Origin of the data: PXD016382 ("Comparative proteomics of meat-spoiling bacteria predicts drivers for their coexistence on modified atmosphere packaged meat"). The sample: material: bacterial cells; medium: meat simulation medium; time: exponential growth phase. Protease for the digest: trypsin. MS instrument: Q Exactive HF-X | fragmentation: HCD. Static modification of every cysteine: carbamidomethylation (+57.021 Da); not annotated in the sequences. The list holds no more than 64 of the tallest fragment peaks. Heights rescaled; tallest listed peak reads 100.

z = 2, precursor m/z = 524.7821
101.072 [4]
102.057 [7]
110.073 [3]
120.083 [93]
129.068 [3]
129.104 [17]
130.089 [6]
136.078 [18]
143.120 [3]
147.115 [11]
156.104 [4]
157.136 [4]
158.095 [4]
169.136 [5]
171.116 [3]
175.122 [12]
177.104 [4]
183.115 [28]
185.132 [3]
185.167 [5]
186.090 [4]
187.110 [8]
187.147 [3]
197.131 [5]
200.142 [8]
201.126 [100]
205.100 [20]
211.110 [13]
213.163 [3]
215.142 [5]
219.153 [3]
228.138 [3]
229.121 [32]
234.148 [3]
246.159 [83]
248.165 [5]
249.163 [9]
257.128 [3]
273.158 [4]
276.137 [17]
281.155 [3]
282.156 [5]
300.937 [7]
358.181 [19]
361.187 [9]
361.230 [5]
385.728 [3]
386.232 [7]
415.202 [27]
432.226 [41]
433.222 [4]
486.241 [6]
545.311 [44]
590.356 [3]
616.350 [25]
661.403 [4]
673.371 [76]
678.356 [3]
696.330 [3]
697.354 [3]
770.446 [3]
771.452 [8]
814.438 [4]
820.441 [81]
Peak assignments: 175.122 y1+ +R, 246.159 y2+ +A, 361.187 y3+ +D, 432.226 y4+ +A, 545.311 y5+ +I, 273.158 y5++, 616.350 y6+ +A, 673.371 y7+ +G, 820.441 y8+ +F, 229.121 b2+ +EV, 158.095 y1-NH3+, 211.110 b2-H2O+, 358.181 b3-H2O+, 415.202 b4-H2O+, 486.241 b5-H2O+, 102.057 a1+, 201.126 a2+, 101.072 int GA-CO, 129.068 int GA, 157.136 int AI-CO, 177.104 int FG-CO, 185.132 int AI, 205.100 int FG, 276.137 int FGA, 120.083 immonium F
Best match: EVFGAIADAR, probability 99%
Mods: none
Elemental formula: C46H73N13O15
Calculated monoisotopic mass: 1047.5349 Da
Share of listed intensity explained: 76%
Protein's organism: Carnobacterium maltaromaticum
Stretches of unproven order: E1-V2